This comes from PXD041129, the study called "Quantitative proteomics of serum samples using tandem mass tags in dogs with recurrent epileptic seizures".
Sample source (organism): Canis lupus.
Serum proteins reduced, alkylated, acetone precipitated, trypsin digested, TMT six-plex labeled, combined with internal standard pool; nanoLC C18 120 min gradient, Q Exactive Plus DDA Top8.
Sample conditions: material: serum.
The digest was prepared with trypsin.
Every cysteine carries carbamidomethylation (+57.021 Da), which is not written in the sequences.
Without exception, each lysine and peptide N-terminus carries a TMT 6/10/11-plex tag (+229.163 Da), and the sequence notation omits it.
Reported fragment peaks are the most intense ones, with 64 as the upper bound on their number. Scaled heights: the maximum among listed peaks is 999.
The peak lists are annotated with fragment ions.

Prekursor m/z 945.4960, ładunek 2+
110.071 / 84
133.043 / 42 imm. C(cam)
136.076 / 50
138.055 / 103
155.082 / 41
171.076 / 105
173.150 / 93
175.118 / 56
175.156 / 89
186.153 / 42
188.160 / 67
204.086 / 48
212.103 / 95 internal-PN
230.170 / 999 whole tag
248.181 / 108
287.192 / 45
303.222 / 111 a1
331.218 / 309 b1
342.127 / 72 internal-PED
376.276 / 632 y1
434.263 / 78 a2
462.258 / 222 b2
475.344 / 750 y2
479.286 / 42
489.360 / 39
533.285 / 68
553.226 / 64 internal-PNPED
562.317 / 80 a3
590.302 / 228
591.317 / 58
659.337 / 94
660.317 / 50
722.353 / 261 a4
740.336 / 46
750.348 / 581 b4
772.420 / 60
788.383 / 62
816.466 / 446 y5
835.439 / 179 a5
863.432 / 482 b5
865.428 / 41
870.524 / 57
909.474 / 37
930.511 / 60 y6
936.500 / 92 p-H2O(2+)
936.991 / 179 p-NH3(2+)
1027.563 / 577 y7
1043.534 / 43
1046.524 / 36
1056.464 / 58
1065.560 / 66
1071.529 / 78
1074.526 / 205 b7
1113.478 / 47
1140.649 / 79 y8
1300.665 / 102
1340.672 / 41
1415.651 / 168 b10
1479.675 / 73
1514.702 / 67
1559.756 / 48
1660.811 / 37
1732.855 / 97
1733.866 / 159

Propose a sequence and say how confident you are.
TMQCLPNPEDVK, 99%

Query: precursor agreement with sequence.
Theory gives m/z 945.4969; the error is then -1.0 ppm.

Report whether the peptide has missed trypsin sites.
None present.

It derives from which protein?
Complement component 4 binding protein alpha (LOC100855476, A0A8C0YYV5), residues 564 to 575 (not unique: other genes encoding it, 3).

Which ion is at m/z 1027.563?
The identity of the m/z 1027.563 peak is y7: the last 7 residues (PNPEDVK), charge 1+.